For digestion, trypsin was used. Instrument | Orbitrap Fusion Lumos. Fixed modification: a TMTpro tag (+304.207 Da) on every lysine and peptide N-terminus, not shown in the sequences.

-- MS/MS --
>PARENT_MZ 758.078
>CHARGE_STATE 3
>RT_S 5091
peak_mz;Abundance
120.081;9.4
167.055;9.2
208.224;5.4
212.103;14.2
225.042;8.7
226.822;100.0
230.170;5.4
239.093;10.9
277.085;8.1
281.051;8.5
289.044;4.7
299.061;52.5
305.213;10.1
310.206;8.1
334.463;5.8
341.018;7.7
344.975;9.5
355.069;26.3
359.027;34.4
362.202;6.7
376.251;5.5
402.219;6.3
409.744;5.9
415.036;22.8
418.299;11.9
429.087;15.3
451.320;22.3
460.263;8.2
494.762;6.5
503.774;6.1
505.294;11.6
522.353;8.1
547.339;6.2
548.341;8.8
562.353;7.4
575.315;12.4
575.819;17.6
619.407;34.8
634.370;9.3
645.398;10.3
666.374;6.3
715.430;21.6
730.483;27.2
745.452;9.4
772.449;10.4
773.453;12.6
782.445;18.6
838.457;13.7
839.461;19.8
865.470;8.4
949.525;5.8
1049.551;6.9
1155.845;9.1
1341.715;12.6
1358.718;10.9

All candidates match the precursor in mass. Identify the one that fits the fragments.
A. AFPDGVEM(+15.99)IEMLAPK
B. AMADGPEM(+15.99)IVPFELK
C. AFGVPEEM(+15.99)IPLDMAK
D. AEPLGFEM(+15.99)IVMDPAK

(D)
Per candidate, the matched b and y ions number 4 for A, 2 for B, 3 for C and 9 for D.

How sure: highly likely, 90%
Runners-up: AEPLGFEMIVM(+15.99)DPAK [less likely, 5%]
Annotation (best match): 451.320 y1, 522.353 y2, 619.407 y3, 310.206 y3++, 865.470 y5, 376.251 b1, 505.294 b2, 715.430 b4, 772.449 b5, 120.081 immonium F, 305.213 whole tag